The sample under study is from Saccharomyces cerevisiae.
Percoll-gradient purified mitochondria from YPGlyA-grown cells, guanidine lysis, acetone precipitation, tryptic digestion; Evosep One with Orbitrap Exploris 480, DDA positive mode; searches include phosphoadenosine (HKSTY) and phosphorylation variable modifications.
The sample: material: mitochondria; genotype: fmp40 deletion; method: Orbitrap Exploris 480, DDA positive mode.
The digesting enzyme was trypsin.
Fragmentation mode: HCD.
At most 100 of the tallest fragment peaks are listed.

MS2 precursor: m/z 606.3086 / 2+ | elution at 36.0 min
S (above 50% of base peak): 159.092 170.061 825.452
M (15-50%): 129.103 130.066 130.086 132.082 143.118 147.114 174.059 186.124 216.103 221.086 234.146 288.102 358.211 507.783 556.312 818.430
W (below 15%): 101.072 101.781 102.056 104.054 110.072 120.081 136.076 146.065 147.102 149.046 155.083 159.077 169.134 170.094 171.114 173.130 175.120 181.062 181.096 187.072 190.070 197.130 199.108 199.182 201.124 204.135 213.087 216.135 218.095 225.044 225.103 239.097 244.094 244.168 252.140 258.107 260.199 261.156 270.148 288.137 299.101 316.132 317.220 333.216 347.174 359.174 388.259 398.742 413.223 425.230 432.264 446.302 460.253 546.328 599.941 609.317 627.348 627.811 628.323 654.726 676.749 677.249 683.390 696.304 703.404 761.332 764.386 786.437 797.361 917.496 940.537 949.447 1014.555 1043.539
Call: [Acetyl]-MNVPTAPTPNK
Match confidence: 99%
Runners-up: none
Modified residues: acetylation on the N-terminus
Elemental formula: C52H86N14O17S
Matched intensity: 27%
Cleavages seen: 8 of 10
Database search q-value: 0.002
Species: Saccharomyces cerevisiae
Residues whose order the peaks leave open: P4-T5, P7-T8
Fragment assignments:
104.054  imm. M
129.103  y1-18
130.086  y1-17
146.065  a1
147.114  y1
174.059  b1
261.156  y2
270.148  y5-17(2+)
288.102  b2
358.211  y3
359.174  a3
413.223  y8(2+)
556.312  y5
627.348  y6
825.452  y8